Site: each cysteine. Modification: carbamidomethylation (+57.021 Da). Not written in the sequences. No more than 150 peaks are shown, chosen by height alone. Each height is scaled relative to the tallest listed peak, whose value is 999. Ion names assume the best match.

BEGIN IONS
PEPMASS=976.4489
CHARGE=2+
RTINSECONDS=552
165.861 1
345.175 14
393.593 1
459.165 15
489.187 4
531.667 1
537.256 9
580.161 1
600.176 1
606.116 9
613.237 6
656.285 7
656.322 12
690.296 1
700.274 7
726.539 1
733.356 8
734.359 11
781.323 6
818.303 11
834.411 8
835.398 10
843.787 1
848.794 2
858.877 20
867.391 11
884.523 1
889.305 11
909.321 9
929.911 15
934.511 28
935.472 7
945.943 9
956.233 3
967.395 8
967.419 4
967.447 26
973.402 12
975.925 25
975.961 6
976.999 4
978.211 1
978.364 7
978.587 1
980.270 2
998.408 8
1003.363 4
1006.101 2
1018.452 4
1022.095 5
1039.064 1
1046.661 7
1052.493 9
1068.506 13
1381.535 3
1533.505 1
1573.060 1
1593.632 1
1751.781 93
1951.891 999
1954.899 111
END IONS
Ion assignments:
733.356	y7+
834.411	y8+
1068.506	y10+
1751.781	y16+
867.391	y16-H2O++
967.447	parent-H2O++
1951.891	parent+
First choice: SLPQEEEAPHTAGTAEER (prob. 60%) / anything else (prob. 40%)
Measured neutral mass: 1950.883 Da

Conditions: The origin of the sample is Akkermansia muciniphila ATCC BAA-835. Experimental condition: strain: ATCC BAA-835; treatment: monoculture; medium: BHI base medium; material: cell pellet; time: 24 h. Digestion of the proteins employed trypsin. The measurements were made on timsTOF Pro.